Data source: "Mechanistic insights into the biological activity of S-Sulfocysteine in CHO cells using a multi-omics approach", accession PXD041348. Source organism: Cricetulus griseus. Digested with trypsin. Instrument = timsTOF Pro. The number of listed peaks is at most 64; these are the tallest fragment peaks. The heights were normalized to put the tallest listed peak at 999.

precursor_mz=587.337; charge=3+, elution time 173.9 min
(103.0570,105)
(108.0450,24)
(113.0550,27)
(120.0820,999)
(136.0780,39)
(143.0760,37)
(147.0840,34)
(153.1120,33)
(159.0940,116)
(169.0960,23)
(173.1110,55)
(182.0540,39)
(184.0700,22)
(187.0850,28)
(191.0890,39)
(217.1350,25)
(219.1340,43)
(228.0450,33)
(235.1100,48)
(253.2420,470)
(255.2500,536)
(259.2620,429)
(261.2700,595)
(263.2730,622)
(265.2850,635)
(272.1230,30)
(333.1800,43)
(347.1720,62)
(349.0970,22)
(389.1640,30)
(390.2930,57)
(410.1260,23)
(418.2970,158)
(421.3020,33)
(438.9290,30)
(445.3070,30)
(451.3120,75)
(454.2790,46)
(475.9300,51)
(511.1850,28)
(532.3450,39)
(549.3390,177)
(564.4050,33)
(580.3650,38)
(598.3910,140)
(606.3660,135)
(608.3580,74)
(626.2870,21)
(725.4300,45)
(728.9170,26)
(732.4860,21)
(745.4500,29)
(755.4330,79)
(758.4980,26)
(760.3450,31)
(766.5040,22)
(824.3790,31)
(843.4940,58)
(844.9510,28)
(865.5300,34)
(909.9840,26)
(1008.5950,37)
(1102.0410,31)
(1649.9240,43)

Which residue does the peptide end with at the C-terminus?
K, that is, lysine.

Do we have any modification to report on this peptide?
Yes, this peptide has a TMTpro tag on the N-terminus and a TMTpro tag on K9.

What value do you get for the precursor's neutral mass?
1758.989 Da; that is (m/z − 1.00728) times 3.

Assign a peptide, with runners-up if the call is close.
(tmtpro)-LMGFFDFFK(tmtpro) (90%)

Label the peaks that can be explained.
{"120.0820": "imm F", "418.2970": "b1", "451.3120": "y1", "549.3390": "b2", "598.3910": "y2", "606.3660": "b3", "745.4500": "y3"}

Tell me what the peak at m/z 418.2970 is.
You are looking at b1 at m/z 418.2970, which corresponds to the first residue (L), charge 1+.